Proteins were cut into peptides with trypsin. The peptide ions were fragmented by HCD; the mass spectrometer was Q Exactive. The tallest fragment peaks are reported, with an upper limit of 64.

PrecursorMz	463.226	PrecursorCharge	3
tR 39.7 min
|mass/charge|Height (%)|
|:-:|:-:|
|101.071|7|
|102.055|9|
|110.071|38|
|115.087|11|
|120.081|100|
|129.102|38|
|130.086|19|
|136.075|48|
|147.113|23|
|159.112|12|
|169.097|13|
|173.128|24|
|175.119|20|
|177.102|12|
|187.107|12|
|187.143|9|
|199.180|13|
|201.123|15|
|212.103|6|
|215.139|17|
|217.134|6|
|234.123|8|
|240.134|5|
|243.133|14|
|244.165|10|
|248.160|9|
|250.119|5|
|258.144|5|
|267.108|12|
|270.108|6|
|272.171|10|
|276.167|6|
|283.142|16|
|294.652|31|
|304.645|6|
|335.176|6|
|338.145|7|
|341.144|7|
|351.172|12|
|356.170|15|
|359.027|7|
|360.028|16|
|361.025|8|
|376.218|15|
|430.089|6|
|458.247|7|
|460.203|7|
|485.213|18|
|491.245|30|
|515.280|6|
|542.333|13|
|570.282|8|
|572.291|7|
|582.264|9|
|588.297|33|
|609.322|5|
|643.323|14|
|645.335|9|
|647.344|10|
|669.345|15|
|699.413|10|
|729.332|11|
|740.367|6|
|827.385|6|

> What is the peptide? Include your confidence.
- FAHEPFAPN(deam)GATK 99%

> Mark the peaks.
imm. F at 120.081, y1-H2O at 129.102, imm. H at 110.071, y6 at 588.297, y6++ at 294.652, y5 at 491.245, y1 at 147.113, y1-NH3 at 130.086, b4 at 485.213, y4 at 376.218, b3 at 356.170, b6 at 729.332, b5 at 582.264, y2 at 248.160, imm. E at 102.055, y6-H2O at 570.282, internal-APN(deam)G at 341.144, internal-AHE at 338.145, internal-PN(deam)G at 270.108